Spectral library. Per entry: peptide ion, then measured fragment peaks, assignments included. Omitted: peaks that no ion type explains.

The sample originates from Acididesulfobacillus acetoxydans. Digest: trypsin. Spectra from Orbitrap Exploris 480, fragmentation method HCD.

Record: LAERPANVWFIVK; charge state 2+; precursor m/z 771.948
1184.626[100] [b(10)],851.479[70] [b(8)],1297.711[68] [b(11)],
1037.557[66] [b(9)],129.103[66] [y(1)-18],147.114[57] [y(1)],
592.817[55] [b(10)^2],246.182[54] [y(2)],120.081[51] [imm(F)],
519.283[49] [b(9)^2],159.092[47] [imm(W)],1396.779[33] [b(12)],
130.087[20] [y(1)-17],359.267[19] [y(3)],426.244[19] [b(8)^2],
185.130[17] [b(2)],1368.790[15] [a(12)],1156.638[13] [a(10)],
506.336[13] [y(4)],470.276[12] [b(4)],823.483[11] [a(8)],
649.359[10] [b(11)^2],157.135[8] [a(2)],1009.568[8] [a(9)],
615.367[8] [y(10)^2],228.173[6] [y(2)-18],261.161[6] [internal FI],
185.166[6] [internal IV-28],213.161[5] [internal IV],233.167[5] [internal FI-28],
1056.588[5] [y(9)-17],334.155[5] [internal WF]
Reliability: confident, 99%

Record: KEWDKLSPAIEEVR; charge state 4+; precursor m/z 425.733
532.274[100] [y(4)],514.268[48] [y(4)-18],403.231[43] [y(3)],
175.120[38] [y(1)],528.280[36] [b(9)^2],274.190[29] [y(2)],
102.056[25] [imm(E)],645.361[21] [y(5)],444.234[19] [b(7)^2],
435.231[11] [b(7)-18^2],159.093[11] [imm(W)],158.093[10] [y(1)-17],
571.332[9] [y(10)^2],257.162[8] [y(2)-17],483.749[8] [b(8)-18^2]
Reliability: confident, 99%

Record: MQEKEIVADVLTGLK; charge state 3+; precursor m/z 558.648
816.487[100] [y(8)],745.456[73] [y(7)],104.053[55] [imm(M)],
531.353[53] [y(5)],129.103[50] [y(1)-18],759.371[46] [b(6)],
630.423[37] [y(6)],646.292[36] [b(5)],915.552[34] [y(9)],
418.269[31] [y(4)],317.221[27] [y(3)],260.108[23] [b(2)],
1044.513[20] [b(9)],858.433[18] [b(7)],101.072[15] [imm(Q)],
763.439[14] [y(14)-17^2],147.114[14] [y(1)],522.763[12] [b(9)^2],
762.953[11] [y(14)-18^2],130.087[11] [y(1)-17],380.189[10] [b(6)^2],
187.071[10] [internal AD],323.653[9] [b(5)^2]
Reliability: confident, 99%